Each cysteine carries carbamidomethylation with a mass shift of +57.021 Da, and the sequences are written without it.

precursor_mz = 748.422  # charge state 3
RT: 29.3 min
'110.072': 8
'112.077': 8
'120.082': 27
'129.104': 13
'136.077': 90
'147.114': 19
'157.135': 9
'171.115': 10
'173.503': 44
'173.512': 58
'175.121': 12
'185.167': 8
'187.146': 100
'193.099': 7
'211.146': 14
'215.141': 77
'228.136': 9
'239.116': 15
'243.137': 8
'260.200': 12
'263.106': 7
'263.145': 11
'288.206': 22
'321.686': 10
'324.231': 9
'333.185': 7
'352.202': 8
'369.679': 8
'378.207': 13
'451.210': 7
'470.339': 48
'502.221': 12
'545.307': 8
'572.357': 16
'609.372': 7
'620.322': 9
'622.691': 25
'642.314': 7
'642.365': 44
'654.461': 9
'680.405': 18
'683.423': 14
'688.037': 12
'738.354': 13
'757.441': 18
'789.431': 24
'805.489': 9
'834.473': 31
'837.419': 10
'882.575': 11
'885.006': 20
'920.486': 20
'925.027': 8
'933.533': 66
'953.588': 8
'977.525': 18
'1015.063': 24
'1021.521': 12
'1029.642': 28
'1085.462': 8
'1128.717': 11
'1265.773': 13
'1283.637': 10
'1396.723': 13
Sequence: TLYPTSTDVHVFEVALPLIK, almost certain, 99%
Elemental formula: C106H167N23O30; Cleavages seen: 13 of 19; Taxon: Saccharomyces cerevisiae; Cleavage: one end was not made by the enzyme
What each peak is: 110.072 is Imm-H | 120.082 is Imm-F | 129.104 is y1-H2O | 136.077 is Imm-Y | 147.114 is y1 | 171.115 is internal VA | 187.146 is y3++ | 211.146 is internal LP | 215.141 is b2 | 260.200 is y2 | 324.231 is internal LPL | 378.207 is b3 | 470.339 is y4 | 502.221 is internal PTSTD | 622.691 is y17+++ | 654.461 is y6 | 834.473 is y15++ | 882.575 is y8 | 885.006 is y16++ | 925.027 is y17-NH3++ | 933.533 is y17++ | 1015.063 is y18++ | 1029.642 is y9 | 1128.717 is y10 | 1265.773 is y11

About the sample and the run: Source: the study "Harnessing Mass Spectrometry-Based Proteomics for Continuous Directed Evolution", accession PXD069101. Derived from Saccharomyces cerevisiae. Digested with trypsin. Peptides were fragmented with HCD.